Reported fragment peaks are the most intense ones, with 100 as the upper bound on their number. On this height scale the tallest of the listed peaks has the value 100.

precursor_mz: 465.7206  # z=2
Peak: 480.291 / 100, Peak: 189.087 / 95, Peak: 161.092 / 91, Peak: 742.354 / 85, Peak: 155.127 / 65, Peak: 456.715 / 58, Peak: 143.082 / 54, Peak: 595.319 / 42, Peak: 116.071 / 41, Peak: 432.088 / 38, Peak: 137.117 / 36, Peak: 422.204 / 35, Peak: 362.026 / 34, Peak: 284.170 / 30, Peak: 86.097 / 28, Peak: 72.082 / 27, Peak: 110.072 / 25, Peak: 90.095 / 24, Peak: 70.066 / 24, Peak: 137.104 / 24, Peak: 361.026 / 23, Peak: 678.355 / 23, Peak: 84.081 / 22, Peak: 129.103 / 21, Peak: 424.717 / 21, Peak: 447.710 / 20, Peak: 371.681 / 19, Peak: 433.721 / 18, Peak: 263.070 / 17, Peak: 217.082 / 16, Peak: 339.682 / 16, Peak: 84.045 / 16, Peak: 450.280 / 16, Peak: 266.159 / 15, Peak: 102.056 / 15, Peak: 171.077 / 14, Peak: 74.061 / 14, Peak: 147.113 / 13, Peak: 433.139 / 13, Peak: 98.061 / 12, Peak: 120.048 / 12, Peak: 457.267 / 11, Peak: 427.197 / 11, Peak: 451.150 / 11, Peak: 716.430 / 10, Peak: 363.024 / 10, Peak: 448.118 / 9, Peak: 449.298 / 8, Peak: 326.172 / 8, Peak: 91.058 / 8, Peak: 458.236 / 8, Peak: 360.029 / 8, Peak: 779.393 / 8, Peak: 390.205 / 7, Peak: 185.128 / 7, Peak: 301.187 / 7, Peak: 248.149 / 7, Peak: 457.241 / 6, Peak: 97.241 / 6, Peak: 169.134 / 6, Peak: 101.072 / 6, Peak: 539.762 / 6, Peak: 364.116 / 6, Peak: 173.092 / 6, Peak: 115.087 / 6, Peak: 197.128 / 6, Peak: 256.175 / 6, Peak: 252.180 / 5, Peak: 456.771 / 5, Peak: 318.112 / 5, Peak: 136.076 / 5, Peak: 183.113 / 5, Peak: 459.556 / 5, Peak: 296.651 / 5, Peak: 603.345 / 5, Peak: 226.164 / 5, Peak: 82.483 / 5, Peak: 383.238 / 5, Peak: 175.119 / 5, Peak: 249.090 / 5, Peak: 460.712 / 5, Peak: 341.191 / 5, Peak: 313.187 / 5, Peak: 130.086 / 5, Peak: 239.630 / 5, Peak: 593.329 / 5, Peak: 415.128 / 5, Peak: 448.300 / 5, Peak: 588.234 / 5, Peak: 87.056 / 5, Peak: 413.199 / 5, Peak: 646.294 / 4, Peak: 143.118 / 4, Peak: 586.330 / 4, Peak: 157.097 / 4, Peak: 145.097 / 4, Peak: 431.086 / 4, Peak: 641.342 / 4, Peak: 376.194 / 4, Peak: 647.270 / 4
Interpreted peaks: {"y1 +K[+8.0142]": 155.127, "y2 +E": 284.170, "y3 +V": 383.238, "y4 +P": 480.291, "y5 +D": 595.319, "y6 +M[+15.9949]": 742.354, "y6(2+)": 371.681, "y7(2+) +T": 422.204, "b2 +ST": 189.087, "b4 +M[+15.9949]D": 451.150, "b6 +PV": 647.270, "y1-H2O": 137.117, "y2-H2O": 266.159, "y6-CH4SO": 678.355, "y6-CH4SO(2+)": 339.682, "y7-CH4SO(2+)": 390.205, "y7-H2O(2+)": 413.199, "b2-H2O": 171.077, "b3-H2O": 318.112, "b4-H2O": 433.139, "a2": 161.092, "prec-CH4SO(2+)": 433.721, "prec-H2O(2+)": 456.715, "int PV-CO": 169.134, "int PV": 197.128, "int TM[+15.9949]": 249.090, "int M[+15.9949]D": 263.070, "int PVE": 326.172, "int TM[+15.9949]D": 364.116, "imm(P)": 70.066, "imm(V)": 72.082, "imm(T)": 74.061, "imm(E-H2O)": 84.045, "imm(E)": 102.056}
Proposed peptide: STM[+15.9949]DPVEK[+8.0142]
Match confidence: 0.99
Runners-up: n/a
PTMs: oxidation on M3 and a heavy SILAC label on K8
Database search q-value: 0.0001
Source protein: Heat shock 70 kDa protein cognate 4 (Hsc70-4, P11147)
Location: 312-319
Protein's organism: Drosophila melanogaster
Neutral mass: 929.427 Da
Residues the ladder does not order: none

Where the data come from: The sample comes from Drosophila melanogaster. The sample: strain: S2R+; material: cells; silac mix: Hakai knockdown (heavy) vs lacZ control knockdown (light), forward. Enzyme: trypsin. For these measurements the instrument was Q Exactive Plus and fragmentation was done by HCD.